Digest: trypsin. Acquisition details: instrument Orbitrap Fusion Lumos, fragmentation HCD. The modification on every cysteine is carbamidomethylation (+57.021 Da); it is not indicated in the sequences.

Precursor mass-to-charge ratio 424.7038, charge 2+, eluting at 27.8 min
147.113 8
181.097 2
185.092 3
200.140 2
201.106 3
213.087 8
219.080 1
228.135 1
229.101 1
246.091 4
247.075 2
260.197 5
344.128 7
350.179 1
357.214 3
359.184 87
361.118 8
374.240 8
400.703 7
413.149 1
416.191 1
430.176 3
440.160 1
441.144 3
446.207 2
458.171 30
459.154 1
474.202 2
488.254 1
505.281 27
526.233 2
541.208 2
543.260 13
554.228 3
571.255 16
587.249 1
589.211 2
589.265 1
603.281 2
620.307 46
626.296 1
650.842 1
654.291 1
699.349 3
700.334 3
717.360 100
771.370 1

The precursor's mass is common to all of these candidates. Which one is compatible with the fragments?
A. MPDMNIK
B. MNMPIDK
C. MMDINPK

A; MPDMNIK.

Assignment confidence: confident
Annotation: 147.113: y1, 260.197: y2, 374.240: y3, 505.281: y4, 620.307: y5, 717.360: y6, 359.184: y6(2+), 229.101: b2, 344.128: b3, 589.211: b5, 357.214: y3-NH3, 488.254: y4-NH3, 603.281: y5-NH3, 699.349: y6-H2O, 700.334: y6-NH3, 350.179: y6-H2O(2+), 201.106: a2, 416.191: precursor-NH3(2+), 185.092: internal PD-CO, 200.140: internal NI-CO, 213.087: internal PD, 219.080: internal DM-CO, 228.135: internal NI, 246.091: internal MN, 247.075: internal DM, 361.118: internal DMN, 458.171: internal PDMN, 474.202: internal DMNI, 571.255: internal PDMNI